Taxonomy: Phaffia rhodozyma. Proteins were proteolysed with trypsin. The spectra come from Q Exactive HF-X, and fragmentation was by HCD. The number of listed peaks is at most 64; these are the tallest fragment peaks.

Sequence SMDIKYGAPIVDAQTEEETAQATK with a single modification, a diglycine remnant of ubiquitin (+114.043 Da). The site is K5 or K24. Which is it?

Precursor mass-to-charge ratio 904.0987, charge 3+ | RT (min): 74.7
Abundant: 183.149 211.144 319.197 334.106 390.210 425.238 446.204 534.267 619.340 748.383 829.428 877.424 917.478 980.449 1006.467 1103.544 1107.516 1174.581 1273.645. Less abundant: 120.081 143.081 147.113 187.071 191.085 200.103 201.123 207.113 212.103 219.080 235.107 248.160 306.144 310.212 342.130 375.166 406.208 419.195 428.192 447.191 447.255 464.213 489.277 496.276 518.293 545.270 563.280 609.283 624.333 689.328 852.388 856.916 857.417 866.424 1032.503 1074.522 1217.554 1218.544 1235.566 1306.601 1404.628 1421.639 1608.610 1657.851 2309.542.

Ion evidence (y8 at 877.424, y9 at 1006.467 and y10 at 1107.516) fits K5, not K24. Site = K5; peptide = SMDIK[GG]YGAPIVDAQTEEETAQATK.

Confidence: 99%
Peak identities:
147.113 → y1
183.149 → int(PI-CO)
187.071 → int(DA)
191.085 → a2
200.103 → int(AQ)
211.144 → int(PI)
219.080 → b2
248.160 → y2
310.212 → int(PIV)
319.197 → y3
334.106 → b3
406.208 → int(K[GG]Y)
419.195 → a4
425.238 → int(PIVD)
446.204 → b7-H2O++
447.191 → b4
447.255 → y4
496.276 → int(PIVDA)
518.293 → y5
534.267 → int(K[GG]YGA)
609.283 → y11-H2O++
619.340 → y6
624.333 → int(PIVDAQ)
689.328 → b5
748.383 → y7
852.388 → b6
856.916 → y16-H2O++
857.417 → y16-NH3++
877.424 → y8
980.449 → b8
1006.467 → y9
1107.516 → y10
1217.554 → y11-H2O
1218.544 → y11-NH3
1235.566 → y11
1306.601 → y12
1421.639 → y13